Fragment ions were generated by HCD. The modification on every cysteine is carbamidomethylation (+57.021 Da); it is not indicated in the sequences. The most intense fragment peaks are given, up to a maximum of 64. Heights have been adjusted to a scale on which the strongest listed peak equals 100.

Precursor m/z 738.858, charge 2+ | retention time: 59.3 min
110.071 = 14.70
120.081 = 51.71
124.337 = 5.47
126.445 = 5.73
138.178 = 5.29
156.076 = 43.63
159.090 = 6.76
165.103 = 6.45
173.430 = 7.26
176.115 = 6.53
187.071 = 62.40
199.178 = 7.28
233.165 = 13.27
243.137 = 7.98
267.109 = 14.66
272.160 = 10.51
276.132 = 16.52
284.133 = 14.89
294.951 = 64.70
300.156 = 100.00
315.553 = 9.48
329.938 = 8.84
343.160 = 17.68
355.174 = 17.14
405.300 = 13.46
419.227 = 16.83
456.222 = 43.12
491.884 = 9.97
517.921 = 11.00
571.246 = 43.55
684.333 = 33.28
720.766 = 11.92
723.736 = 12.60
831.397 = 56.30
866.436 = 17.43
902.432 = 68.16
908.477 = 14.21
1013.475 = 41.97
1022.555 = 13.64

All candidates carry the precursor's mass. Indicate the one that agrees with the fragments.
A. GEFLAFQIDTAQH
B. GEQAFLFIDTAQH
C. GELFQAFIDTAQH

C; GELFQAFIDTAQH. Ion matches (b and y): 7 for A, 8 for B and 10 for C.

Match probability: 0.99
Ion assignments: 300.16 b3, 902.43 y8, 187.07 b2, 831.40 y7, 120.08 Imm-F, 156.08 y1, 571.25 y5, 456.22 y4, 1013.48 y9-NH3, 684.33 y6, 355.17 y3, 276.13 int(FQ), 284.13 y2, 110.07 Imm-H, 267.11 y2-NH3, 272.16 a3